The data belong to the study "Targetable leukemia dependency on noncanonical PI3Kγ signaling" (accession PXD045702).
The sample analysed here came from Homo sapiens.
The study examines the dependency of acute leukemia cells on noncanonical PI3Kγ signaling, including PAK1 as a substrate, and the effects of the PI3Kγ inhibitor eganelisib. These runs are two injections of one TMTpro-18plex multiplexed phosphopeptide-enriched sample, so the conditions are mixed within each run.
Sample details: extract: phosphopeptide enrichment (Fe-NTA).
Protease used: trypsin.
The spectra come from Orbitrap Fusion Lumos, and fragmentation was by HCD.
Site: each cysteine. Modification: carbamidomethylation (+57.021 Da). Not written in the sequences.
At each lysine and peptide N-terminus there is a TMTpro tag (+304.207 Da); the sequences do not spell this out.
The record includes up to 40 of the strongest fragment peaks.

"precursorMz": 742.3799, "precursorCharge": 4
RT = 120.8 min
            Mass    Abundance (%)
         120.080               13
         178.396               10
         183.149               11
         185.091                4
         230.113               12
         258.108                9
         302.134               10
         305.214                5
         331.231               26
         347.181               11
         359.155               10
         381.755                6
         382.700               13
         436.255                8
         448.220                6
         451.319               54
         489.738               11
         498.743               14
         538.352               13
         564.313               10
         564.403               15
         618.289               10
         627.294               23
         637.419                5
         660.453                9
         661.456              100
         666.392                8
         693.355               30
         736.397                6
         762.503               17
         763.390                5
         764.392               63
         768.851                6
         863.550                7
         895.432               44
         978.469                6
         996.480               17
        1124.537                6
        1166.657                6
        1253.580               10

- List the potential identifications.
  MQEAMTQEVSDVFSDTTTPIK
Match probability: 99%
Could also be: none in contention

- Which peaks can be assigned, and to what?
  120.080 -> imm. F | 230.113 -> internal-TQ | 258.108 -> internal-QE | 302.134 -> internal-VSD | 305.214 -> tag ion | 331.231 -> y3++ | 359.155 -> internal-TQE | 381.755 -> y4++ | 436.255 -> b1 | 451.319 -> y1 | 564.313 -> b2 | 564.403 -> y2 | 661.456 -> y3 | 693.355 -> b3 | 736.397 -> a4 | 762.503 -> y4 | 764.392 -> b4 | 863.550 -> y5 | 895.432 -> b5 | 978.469 -> b6-H2O | 996.480 -> b6 | 1124.537 -> b7 | 1166.657 -> y8 | 1253.580 -> b8

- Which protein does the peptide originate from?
  Vinculin (VCL, P18206), residues 587 to 607.